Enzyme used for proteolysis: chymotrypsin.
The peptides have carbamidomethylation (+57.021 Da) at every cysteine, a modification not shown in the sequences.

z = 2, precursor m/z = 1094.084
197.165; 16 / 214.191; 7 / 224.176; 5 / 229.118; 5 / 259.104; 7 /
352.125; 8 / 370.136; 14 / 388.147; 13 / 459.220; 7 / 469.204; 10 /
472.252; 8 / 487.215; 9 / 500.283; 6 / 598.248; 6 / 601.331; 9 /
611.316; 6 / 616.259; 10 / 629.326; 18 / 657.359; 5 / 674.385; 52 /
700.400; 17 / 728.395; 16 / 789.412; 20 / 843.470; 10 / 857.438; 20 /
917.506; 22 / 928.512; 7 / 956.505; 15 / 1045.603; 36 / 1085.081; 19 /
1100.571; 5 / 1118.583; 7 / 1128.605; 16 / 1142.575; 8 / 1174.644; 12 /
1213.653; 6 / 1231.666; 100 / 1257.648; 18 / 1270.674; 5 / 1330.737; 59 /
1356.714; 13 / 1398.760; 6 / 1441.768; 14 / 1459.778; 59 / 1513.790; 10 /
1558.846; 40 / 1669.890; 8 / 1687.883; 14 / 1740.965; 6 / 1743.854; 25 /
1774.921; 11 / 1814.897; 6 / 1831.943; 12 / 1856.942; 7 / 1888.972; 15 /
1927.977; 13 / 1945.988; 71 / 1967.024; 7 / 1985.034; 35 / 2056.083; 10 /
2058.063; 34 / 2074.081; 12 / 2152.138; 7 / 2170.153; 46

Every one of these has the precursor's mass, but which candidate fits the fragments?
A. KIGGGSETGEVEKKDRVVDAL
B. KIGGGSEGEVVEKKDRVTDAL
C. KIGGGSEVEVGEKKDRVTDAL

C: KIGGGSEVEVGEKKDRVTDAL. Matching b and y ions: 10 for A, 20 for B and 26 for C.

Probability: 0.99
Matched peaks:
ion	m/z
y6	674.39
y7	789.41
y8	917.51
y9	1045.60
y10	1174.64
y11	1231.67
y12	1330.74
y13	1459.78
y14	1558.85
y15	1687.88
y16	1774.92
y17	1831.94
y18	1888.97
y19	1945.99
b6	500.28
b7	629.33
b8	728.40
b9	857.44
b10	956.51
b12	1142.58
b13	1270.67
b14	1398.76
b15	1513.79
b16	1669.89
b19	1985.03
b20	2056.08
y6-NH3	657.36
y11-H2O	1213.65
y13-H2O	1441.77
y19-H2O	1927.98
b2-H2O	224.18
b7-H2O	611.32
b19-H2O	1967.02
a2	214.19
a7	601.33
a8	700.40
a10	928.51
p-H2O²⁺	1085.08
int EV	229.12
int GGGS	259.10
int DRVT	472.25